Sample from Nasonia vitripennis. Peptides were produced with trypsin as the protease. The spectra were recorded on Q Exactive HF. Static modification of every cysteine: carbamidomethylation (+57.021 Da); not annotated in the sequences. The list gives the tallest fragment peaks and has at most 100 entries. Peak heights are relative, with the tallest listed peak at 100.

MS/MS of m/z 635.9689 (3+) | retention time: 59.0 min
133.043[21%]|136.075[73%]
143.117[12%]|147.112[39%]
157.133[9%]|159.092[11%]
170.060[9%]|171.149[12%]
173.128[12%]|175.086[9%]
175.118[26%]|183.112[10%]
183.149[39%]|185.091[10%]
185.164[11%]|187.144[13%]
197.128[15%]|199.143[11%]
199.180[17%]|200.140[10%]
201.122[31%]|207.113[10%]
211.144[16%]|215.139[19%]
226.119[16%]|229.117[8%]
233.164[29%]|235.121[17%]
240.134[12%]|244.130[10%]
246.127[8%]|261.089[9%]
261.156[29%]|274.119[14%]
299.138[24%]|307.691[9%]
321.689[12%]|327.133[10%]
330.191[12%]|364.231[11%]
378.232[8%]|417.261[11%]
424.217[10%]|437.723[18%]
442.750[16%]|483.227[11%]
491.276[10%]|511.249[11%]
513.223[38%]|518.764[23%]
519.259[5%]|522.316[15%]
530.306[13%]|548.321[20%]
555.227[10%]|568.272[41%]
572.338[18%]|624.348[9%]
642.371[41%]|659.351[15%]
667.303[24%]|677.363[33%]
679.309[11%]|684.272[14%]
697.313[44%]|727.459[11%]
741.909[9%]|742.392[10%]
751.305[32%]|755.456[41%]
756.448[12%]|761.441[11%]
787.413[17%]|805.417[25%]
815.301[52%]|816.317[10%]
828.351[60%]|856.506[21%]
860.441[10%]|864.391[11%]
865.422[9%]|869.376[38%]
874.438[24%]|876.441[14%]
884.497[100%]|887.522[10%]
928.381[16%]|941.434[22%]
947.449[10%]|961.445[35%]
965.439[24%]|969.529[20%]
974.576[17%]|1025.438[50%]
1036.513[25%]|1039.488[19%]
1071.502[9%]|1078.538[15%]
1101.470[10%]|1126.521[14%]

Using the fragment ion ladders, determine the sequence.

For precursor m/z 635.9689 and charge 3+: neutral mass 1904.885 Da.

y ladder from the C-terminus, baseline water + proton = 19.018:
y1 147.112: +128.094 = K
y2 261.156: +114.044 = N
y3 424.217: +163.061 = Y
y4 511.249: +87.032 = S
y5 568.272: +57.023 = G
y6 697.313: +129.041 = E
y7 828.351: +131.038 = M
y8 941.434: +113.083 = L/I
y9 1101.470: +160.036 = C(+57.02)
Final y -> MH+: 804.42 = residues not identified by this step

Starting from a proton (1.007), the b series reads from the N-terminus:
b2 235.121: +234.114 = a gap that could be A + Y, or F + S, or H + P
b? 548.321: +313.200 = residues not identified by this step
b? 677.363: +129.042 = E
b? 805.417: +128.054 = Q
b? 965.439: +160.022 = C(+57.02)
b? 1078.538: +113.099 = L/I

Reading, N- to C-terminus: (234.114 Da)(313.200 Da)EQCLMEGSYNK (unresolved stretches are given as masses). Mass does not tell L from I, so L stands for either.

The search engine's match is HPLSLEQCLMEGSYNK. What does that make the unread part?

HP weighs 234.112, for the gap of 234.114.
LSL weighs 313.200, for the gap of 313.200.
Peptide mass: 1904.876 Da (calculated).

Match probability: 99%
Interpreted peaks:
mz,ion
136.075,imm Y
828.351,y7
697.313,y6
568.272,y5
147.112,y1
677.363,b6
261.156,y2
805.417,b7
965.439,b8
941.434,y8
133.043,imm C(cam)
548.321,b5
787.413,b7-H2O
235.121,b2
659.351,b6-H2O
1078.538,b9
530.306,b5-H2O
330.191,b3-H2O
679.309,y6-H2O
483.227,b8(2+)
511.249,y4
1101.470,y9
947.449,b8-H2O
424.217,y3
244.130,y2-NH3